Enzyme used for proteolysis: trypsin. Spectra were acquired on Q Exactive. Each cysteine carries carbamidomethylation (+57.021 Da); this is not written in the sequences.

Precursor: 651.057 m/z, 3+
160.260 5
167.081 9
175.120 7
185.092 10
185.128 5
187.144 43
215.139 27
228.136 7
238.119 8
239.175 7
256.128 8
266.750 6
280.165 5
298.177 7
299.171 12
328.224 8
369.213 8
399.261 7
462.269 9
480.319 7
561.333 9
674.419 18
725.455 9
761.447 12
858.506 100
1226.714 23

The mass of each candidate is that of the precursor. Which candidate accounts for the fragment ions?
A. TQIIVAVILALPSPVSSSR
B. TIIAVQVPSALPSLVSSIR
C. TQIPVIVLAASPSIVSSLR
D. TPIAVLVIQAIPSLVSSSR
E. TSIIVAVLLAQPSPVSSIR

TIIAVQVPSALPSLVSSIR, choice B. How many b and y ions match? 3 for A, 11 for B, 6 for C, 1 for D and 3 for E.

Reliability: 99%
Matched peaks: y1 (175.120); y4 (462.269); y5 (561.333); y6 (674.419); y7 (761.447); y8 (858.506); y12 (1226.714); b2 (215.139); b3 (328.224); b4 (399.261); b7 (725.455); b5-H2O (480.319); a2 (187.144); internal PS-H2O (167.081); internal PS (185.092); internal IA (185.128); internal VQ (228.136); internal PSA-H2O (238.119); internal PSA (256.128); internal LPS-H2O (280.165); internal LPS (298.177); internal AVQ (299.171); internal PSAL (369.213)